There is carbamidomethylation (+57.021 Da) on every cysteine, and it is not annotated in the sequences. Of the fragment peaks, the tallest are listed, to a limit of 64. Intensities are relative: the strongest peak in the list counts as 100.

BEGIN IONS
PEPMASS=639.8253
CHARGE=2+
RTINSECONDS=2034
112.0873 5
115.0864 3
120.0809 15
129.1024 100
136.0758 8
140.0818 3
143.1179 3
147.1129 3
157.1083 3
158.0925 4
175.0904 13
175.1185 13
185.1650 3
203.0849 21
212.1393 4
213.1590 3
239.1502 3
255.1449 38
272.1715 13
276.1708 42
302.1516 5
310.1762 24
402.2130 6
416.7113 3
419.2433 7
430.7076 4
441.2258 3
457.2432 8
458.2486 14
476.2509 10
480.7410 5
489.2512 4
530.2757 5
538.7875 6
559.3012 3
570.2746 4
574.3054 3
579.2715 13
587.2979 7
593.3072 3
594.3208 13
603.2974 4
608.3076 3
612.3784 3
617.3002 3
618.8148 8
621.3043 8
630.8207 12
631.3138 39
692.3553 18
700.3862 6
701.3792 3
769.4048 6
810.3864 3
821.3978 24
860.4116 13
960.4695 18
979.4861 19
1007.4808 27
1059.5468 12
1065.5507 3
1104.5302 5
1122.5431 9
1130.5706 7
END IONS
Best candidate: MAVRELCFPR [99%]
Elemental formula: C55H91N17O14S2
Calculated mass: 1277.6373 Da
Precursor mass error: -1.0 ppm
Cleavages seen: 9 of 9
Order taken from the database: none
Matched peaks:
  112.0873 immonium R-NH3
  120.0809 immonium F
  157.1083 y1-H2O
  158.0925 y1-NH3
  175.0904 a2
  175.1185 y1
  203.0849 b2
  255.1449 y2-NH3
  272.1715 y2
  302.1516 b3
  402.2130 y3-NH3
  419.2433 y3
  430.7076 b7++
  441.2258 b4-NH3
  480.7410 y7-NH3++
  489.2512 y7++
  530.2757 y8-NH3++
  538.7875 y8++
  559.3012 a5
  570.2746 b5-NH3
  574.3054 y9++
  579.2715 y4
  587.2979 b5
  630.8207 precursor-H2O++
  631.3138 precursor-NH3++
  692.3553 y5
  700.3862 b6
  821.3978 y6
  860.4116 b7
  960.4695 y7-NH3
  979.4861 a8
  1007.4808 b8
  1059.5468 y8-NH3
  1104.5302 b9
  1130.5706 y9-NH3

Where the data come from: Sample conditions: run type: standard. Fragmentation technique: HCD. The sample consists of synthetic peptides.